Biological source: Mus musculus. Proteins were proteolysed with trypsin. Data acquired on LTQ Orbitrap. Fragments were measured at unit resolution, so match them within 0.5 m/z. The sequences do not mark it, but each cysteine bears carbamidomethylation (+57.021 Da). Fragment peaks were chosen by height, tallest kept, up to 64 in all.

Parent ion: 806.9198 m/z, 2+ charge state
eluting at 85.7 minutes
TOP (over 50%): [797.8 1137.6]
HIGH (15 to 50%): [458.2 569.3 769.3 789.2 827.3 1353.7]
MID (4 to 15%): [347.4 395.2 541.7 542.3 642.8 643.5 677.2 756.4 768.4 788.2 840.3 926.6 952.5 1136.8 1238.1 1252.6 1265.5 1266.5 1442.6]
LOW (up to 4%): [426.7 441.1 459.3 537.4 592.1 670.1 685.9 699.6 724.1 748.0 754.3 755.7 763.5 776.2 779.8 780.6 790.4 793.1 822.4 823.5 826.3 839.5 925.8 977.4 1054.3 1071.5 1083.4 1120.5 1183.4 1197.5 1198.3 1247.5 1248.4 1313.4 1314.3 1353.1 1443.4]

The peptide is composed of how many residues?
Its length is 14 residues.

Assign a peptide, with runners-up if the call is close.
#1 QMTDPNVALTFLEK[+6.0201], probability 99%

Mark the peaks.
395.2 y3 +LEK[+6.0201], 542.3 y4 +F, 643.5 y5 +T, 756.4 y6 +L, 827.3 y7 +A, 926.6 y8 +V, 1137.6 y10 +PN, 569.3 y10^2+, 1252.6 y11 +D, 1353.7 y12 +T, 1071.5 b10, 458.2 b4-H2O, 670.1 b6-NH3, 769.3 b7-NH3, 840.3 b8-NH3, 952.5 b9-H2O, 1442.6 b13-H2O, 797.8 p-H2O^2+, 459.3 b4-H2O isotope

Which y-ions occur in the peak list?
y3, y4, y5, y6, y7, y8, y10, y11 and y12.

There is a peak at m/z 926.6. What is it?
Peak at m/z 926.6, assigned y8: the last 8 residues (VALTFLEK), charge 1+.

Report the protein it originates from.
26S proteasome non-ATPase regulatory subunit 13 (Psmd13, Q9WVJ2), residues 86 to 99.

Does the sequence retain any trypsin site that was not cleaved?
Count: 0.